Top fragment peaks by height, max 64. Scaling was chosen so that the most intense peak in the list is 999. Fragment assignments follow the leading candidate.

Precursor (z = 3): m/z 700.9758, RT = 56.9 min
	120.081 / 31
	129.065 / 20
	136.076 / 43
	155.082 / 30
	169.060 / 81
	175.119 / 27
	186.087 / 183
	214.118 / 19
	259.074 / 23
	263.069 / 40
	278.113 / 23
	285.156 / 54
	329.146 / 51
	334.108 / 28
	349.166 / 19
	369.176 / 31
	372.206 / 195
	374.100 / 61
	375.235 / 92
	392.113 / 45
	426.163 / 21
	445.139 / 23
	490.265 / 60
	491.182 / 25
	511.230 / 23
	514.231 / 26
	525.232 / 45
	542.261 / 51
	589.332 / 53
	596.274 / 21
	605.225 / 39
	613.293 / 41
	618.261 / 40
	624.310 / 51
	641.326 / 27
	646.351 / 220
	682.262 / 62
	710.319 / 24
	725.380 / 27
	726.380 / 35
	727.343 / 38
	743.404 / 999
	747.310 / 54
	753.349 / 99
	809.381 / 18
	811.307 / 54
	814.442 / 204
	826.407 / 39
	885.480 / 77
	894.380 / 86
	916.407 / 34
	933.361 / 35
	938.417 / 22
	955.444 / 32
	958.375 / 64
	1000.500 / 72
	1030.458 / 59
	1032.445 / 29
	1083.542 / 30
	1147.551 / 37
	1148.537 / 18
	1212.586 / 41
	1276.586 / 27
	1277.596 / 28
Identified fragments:
- 175.12: y1
- 349.17: y2
- 682.26: y5
- 811.31: y6
- 958.38: y7
- 511.23: b5
- 624.31: b6
- 753.35: b7
- 916.41: b8
- 1030.46: b9
- 710.32: b12++
- 747.31: y6-CH4SO
- 894.38: y7-CH4SO
- 120.08: imm(F)
- 136.08: imm(Y)
Candidate: THNSALEYNIFEGM(+15.99)EC(+71.04)R (40%)
Neutral mass: 2099.906 Da

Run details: Sample from Rattus norvegicus. The digestion used trypsin. Mass spectrometer: Orbitrap Exploris 480. Fragmentation method: HCD.